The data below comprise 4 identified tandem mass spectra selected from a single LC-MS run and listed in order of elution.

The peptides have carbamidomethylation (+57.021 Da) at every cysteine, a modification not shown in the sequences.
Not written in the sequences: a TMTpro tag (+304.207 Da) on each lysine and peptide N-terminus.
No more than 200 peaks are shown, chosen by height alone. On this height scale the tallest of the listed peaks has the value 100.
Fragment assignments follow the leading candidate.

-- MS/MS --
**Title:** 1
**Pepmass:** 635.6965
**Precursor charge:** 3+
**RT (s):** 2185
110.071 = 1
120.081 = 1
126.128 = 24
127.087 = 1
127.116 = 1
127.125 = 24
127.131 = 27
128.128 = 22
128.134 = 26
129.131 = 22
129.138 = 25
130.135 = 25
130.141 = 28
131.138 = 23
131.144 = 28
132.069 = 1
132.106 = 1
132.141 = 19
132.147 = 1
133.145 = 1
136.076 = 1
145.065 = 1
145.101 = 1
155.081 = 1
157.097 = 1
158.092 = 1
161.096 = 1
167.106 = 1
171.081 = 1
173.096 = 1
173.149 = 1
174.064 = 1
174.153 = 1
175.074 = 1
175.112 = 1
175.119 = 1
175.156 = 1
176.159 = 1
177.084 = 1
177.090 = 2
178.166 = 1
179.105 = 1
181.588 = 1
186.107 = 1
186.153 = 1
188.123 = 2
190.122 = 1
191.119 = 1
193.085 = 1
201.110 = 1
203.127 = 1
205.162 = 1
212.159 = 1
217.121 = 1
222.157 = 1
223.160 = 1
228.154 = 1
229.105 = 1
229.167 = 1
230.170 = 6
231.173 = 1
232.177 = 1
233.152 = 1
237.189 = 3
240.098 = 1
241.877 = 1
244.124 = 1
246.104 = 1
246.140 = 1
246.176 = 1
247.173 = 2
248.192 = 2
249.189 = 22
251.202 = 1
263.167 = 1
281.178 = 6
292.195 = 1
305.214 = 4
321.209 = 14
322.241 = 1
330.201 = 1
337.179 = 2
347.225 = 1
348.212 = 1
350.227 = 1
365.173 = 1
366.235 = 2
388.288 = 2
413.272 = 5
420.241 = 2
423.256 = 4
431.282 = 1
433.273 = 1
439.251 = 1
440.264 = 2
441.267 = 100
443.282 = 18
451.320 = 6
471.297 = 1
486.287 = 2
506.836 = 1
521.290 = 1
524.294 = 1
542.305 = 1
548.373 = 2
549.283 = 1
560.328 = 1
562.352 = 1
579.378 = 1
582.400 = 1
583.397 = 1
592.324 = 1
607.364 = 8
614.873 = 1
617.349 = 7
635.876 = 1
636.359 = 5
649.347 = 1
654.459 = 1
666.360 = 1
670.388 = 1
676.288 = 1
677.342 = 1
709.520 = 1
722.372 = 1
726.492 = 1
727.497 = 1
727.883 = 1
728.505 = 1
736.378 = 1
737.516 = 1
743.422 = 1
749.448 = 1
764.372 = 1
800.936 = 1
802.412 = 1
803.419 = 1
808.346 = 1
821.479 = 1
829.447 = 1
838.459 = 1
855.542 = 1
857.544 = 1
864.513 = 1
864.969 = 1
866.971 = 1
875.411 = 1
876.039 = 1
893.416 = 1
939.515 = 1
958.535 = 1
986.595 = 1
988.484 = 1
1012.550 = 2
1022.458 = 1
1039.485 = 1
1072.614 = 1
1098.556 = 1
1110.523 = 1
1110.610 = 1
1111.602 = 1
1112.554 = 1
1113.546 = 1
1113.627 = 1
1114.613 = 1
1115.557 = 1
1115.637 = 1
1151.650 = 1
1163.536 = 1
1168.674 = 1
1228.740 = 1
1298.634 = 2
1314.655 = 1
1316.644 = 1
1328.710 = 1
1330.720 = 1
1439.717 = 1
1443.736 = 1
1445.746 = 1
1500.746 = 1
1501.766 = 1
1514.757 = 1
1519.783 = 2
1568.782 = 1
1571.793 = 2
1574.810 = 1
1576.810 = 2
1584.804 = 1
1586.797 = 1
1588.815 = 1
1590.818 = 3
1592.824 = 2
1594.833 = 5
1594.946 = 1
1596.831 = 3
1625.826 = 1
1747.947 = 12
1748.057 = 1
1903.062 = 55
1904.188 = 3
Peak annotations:
126.128: reporter
127.125: reporter
127.131: reporter
128.128: reporter
128.134: reporter
129.131: reporter
129.138: reporter
130.135: reporter
130.141: reporter
131.138: reporter
131.144: reporter
132.141: reporter
132.147: reporter
133.145: reporter
305.214: cleaved tag
420.241: b1+
451.320: y1+
506.836: y3++
521.290: a2+
549.283: b2+
562.352: y4-H2O++
614.873: y5++
649.347: a3+
670.388: y6-NH3++
677.342: b3+
727.883: b7++
736.378: a4+
743.422: y7++
764.372: b4+
875.411: b5-H2O+
893.416: b5+
1022.458: b6+
1228.740: y5+
Ranked matches: {"DEQSEEKK": "high, 90%"}

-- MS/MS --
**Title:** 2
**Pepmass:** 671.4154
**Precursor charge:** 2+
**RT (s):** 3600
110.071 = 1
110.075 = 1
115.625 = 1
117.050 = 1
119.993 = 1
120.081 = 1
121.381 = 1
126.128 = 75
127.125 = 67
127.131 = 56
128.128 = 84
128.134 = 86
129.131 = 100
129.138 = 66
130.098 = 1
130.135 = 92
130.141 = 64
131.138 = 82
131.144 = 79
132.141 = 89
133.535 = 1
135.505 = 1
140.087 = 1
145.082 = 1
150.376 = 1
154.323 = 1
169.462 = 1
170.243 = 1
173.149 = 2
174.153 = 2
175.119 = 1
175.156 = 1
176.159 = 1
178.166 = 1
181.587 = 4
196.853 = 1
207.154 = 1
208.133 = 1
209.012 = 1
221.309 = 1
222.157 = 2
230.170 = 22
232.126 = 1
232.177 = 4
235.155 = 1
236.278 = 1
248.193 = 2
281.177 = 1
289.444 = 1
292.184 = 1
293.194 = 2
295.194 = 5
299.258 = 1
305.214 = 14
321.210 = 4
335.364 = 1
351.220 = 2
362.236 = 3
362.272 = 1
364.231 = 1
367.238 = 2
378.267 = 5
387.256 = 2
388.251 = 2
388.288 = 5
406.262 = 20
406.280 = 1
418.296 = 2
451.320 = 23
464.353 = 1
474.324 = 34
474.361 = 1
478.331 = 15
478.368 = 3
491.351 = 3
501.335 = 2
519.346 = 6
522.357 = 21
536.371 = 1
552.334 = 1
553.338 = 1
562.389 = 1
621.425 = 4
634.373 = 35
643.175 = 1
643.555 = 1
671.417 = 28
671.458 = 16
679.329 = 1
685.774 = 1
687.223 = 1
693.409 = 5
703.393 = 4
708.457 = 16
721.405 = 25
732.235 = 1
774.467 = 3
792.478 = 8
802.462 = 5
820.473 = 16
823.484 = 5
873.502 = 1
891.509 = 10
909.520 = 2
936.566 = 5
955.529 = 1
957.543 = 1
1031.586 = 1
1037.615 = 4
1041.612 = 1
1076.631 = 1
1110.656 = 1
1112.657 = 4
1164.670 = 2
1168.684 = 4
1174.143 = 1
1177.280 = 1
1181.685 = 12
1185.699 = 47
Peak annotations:
126.128: reporter
127.125: reporter
127.131: reporter
128.128: reporter
128.134: reporter
129.131: reporter
129.138: reporter
130.135: reporter
130.141: reporter
131.138: reporter
131.144: reporter
132.141: reporter
305.214: cleaved tag
378.267: a1+
406.262: b1+
451.320: y1+
491.351: a2+
501.335: b2-H2O+
519.346: b2+
522.357: y2+
621.425: y3+
634.373: b3+
671.417: parent++
693.409: a4+
703.393: b4-H2O+
708.457: y4+
721.405: b4+
792.478: a5+
802.462: b5-H2O+
820.473: b5+
823.484: y5+
873.502: b6-H2O+
891.509: b6+
936.566: y6+
Ranked matches: {"TLDSVAK": "very high, 99%"}

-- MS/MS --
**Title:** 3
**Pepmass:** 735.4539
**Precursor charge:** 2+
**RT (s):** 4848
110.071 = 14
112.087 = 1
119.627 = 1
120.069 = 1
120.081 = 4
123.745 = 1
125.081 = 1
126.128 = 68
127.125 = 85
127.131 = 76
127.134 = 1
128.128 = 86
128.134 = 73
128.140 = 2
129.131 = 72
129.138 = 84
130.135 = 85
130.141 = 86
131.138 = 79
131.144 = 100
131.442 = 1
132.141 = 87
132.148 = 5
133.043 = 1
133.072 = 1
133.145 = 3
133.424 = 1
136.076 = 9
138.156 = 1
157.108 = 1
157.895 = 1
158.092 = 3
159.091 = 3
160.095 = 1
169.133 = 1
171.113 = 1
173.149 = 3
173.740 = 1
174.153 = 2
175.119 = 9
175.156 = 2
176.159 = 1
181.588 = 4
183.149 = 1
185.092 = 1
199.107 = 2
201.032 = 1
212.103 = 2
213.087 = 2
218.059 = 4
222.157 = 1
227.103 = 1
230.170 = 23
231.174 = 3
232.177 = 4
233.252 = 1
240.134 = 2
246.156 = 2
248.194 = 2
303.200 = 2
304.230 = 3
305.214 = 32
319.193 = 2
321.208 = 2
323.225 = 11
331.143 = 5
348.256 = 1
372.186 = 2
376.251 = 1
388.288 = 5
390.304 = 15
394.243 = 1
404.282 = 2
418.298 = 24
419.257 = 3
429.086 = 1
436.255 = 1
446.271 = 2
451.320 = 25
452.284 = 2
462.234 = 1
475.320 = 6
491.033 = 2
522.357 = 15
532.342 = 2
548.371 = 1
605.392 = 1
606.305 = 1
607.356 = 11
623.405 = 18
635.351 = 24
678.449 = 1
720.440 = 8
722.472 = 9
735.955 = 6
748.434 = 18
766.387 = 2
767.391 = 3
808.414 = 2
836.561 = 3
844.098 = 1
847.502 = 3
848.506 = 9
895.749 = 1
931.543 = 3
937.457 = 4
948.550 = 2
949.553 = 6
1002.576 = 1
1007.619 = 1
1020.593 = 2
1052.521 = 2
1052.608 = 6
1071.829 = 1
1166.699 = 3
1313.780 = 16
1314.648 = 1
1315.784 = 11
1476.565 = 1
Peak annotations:
126.128: reporter
127.125: reporter
127.131: reporter
127.134: reporter
128.128: reporter
128.134: reporter
128.140: reporter
129.131: reporter
129.138: reporter
130.135: reporter
130.141: reporter
131.138: reporter
131.144: reporter
132.141: reporter
132.148: reporter
133.043: Imm-C(cam)
133.145: reporter
305.214: cleaved tag
331.143: internal GCI
390.304: a1+
418.298: b1+
451.320: y1+
475.320: b2+
522.357: y2+
605.392: y3-H2O+
607.356: a3+
623.405: y3+
635.351: b3+
720.440: a4+
722.472: y4+
748.434: b4+
847.502: b5+
948.550: b6+
1052.608: y7+
Ranked matches: {"IGCIVTAK": "very high, 99%"}

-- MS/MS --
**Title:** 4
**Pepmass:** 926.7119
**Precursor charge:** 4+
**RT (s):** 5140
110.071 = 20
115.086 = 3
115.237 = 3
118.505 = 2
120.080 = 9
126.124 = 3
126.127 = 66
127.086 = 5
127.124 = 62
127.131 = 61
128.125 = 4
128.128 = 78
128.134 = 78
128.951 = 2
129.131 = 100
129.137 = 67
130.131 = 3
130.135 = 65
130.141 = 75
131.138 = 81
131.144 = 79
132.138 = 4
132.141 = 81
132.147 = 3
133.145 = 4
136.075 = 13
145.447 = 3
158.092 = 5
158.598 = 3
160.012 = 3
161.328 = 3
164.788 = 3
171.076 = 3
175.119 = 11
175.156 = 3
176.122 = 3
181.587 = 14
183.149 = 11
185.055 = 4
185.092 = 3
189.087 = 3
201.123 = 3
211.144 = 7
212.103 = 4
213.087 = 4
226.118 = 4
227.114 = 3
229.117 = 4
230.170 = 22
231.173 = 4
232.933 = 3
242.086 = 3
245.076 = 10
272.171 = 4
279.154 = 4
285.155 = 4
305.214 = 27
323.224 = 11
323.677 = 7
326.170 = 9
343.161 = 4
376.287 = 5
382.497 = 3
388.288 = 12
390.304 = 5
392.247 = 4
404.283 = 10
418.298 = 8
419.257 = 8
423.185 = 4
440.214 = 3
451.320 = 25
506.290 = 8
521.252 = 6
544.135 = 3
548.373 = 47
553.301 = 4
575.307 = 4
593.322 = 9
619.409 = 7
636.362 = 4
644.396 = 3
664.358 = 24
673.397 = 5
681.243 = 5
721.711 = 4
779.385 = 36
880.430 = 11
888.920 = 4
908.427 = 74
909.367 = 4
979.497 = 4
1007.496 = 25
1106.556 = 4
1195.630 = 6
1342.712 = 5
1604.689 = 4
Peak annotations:
110.071: Imm-H
126.124: reporter
126.127: reporter
127.124: reporter
127.131: reporter
128.125: reporter
128.128: reporter
128.134: reporter
129.131: reporter
129.137: reporter
130.131: reporter
130.135: reporter
130.141: reporter
131.138: reporter
131.144: reporter
132.138: reporter
132.141: reporter
132.147: reporter
133.145: reporter
136.075: Imm-Y
183.149: internal PL-CO
201.123: internal EV-CO
211.144: internal PL
212.103: internal NP
229.117: internal EV
245.076: internal DE
285.155: internal NLG
305.214: cleaved tag
326.170: internal PLD
343.161: internal LDN
419.257: b1+
440.214: internal PLDN
451.320: y1+
506.290: b2+
548.373: y2+
553.301: internal PLDNL
575.307: b3-H2O+
593.322: b3+
619.409: y3+
636.362: a4+
664.358: b4+
681.243: internal PNCDGH
779.385: b5+
880.430: a6+
908.427: b6+
979.497: a7+
1007.496: b7+
1106.556: b8+
Ranked matches: {"NSSADEVVVPLDNLGNPNCDGHQQGYAPK": "high, 90%"}

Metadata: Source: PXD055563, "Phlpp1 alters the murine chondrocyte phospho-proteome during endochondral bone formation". The sample derives from Mus musculus. Conditions of this sample: material: chondrocytes; extract: total protein (unenriched); fraction: 07. Enzymatic digestion was performed using trypsin. Instrument of acquisition: Orbitrap Fusion Lumos.